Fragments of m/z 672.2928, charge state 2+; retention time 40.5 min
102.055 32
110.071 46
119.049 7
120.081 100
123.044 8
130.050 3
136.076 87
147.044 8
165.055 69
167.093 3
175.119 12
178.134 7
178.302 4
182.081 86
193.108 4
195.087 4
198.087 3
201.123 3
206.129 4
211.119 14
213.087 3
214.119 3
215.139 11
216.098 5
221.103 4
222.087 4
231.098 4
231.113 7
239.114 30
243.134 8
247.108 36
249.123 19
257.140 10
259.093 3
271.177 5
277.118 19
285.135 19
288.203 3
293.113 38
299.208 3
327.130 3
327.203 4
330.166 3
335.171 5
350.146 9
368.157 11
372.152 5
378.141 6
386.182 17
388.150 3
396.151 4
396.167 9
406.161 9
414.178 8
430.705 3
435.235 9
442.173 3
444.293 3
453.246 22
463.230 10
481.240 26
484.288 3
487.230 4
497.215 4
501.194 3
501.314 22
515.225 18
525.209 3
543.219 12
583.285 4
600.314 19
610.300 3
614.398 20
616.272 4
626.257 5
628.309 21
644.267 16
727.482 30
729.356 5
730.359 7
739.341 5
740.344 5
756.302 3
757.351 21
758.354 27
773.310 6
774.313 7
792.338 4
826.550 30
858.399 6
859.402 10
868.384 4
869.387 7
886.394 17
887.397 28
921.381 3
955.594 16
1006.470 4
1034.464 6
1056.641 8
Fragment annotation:
182.081: y1
243.134: b2
481.240: b4
628.309: b5
757.351: b6
886.394: b7
293.113: y2-H2O
463.230: b4-H2O
610.300: b5-H2O
739.341: b6-H2O
868.384: b7-H2O
215.139: a2
453.246: a4
600.314: a5
729.356: a6
858.399: a7
350.146: int(ETH-H2O)
368.157: int(ETH)
386.182: int(THF)
388.150: int(FEE-H2O)
396.167: int(HFE-H2O)
406.161: int(FEE)
414.178: int(HFE)
515.225: int(ETHF)
543.219: int(HFEE)
102.055: immonium E
110.071: immonium H
120.081: immonium F
136.076: immonium Y
Rank 1: LETHFEEFEY
Confidence: firm
Formula: C63H82N12O21 | Theoretical neutral mass: 1342.5717 Da | Mass error: -0.5 ppm | Matched intensity: 50% | Bond coverage: 6 of 9 | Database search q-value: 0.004 | Precursor neutral mass: 1342.571 Da | Residues whose order the peaks leave open: L1-E2, T3-H4, F8-E9

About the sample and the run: Sample organism: Scylla paramamosain. For digestion, trypsin was used. Acquisition: HCD on Orbitrap Fusion Lumos.